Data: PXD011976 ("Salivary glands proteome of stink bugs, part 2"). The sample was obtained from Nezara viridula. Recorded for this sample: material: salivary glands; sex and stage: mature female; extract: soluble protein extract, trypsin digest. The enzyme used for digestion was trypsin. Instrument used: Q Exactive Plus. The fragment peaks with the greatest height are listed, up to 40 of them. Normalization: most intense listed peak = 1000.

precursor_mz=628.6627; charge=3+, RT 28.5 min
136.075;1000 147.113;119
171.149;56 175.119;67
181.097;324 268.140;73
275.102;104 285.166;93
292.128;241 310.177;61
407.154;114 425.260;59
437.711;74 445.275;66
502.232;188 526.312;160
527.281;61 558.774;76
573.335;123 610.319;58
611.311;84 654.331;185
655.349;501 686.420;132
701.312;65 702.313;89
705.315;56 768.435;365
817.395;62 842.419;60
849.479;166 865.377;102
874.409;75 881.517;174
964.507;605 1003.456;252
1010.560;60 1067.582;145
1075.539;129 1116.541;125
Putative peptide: QRPGSQYGELIETHIR, probability 0.99
Modified residues: none | Theoretical neutral mass: 1882.9650 Da | Cleavages seen: 10 of 15 | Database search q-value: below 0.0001 | Protein match: UMP-CMP kinase (NEZAVI_LOCUS14224, A0A9P0HRT0) | Position in protein: 47-62 | Neutral mass: 1882.966 Da | Stretches of unproven order: Q1-R2, P3-Q6, H14-I15
Peak annotations:
imm Y	136.075
y1	175.119
b2-17	268.140
b2	285.166
internal QY	292.128
y3	425.260
b8^2	437.711
b9^2	502.232
y4	526.312
b10^2	558.774
b6	654.331
y5	655.349
y6	768.435
b7	817.395
b8	874.409
y7	881.517
b9	1003.456
y8	1010.560
y9	1067.582
b10	1116.541